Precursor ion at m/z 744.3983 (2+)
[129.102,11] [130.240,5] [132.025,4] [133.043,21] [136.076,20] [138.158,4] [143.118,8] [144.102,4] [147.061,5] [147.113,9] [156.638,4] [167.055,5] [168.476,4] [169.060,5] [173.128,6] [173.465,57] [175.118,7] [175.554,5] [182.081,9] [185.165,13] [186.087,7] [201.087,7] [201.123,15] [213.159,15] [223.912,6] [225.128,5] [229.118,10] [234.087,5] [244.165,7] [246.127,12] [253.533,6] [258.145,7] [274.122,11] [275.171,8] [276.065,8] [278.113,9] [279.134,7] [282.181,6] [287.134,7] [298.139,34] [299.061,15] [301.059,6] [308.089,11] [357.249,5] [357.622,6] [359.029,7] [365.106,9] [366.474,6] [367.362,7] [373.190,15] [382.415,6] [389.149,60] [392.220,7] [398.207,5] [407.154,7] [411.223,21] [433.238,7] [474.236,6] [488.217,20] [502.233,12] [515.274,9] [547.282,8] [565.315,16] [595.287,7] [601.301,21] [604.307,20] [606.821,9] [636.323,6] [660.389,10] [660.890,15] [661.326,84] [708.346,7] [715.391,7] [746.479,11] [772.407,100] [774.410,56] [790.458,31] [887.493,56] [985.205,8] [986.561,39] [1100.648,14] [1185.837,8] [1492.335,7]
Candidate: LDC(cam)LVILGGNGTQK (prob. 50%); or LDC(cam)IVILGGNGTQK (prob. 50%)
The sequence fits with Ile and with Leu.
Peak annotations, taking the likeliest candidate:
129.102 y1-H2O
133.043 immonium C(cam)
147.113 y1
201.123 a2
229.118 b2
258.145 y2-NH3
275.171 y2
287.134 internal-GTQ
373.190 internal-C(cam)LV
389.149 b3
433.238 y4
474.236 a4
488.217 internal-DC(cam)LV
502.233 b4
547.282 y5
601.301 b5
604.307 y6
661.326 y7
774.410 y8
887.493 y9
986.561 y10

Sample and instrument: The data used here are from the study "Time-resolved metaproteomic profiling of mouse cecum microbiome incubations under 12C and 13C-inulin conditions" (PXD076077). The enzyme used for digestion was trypsin. The instrument in this experiment was Orbitrap Fusion; ions were fragmented by HCD.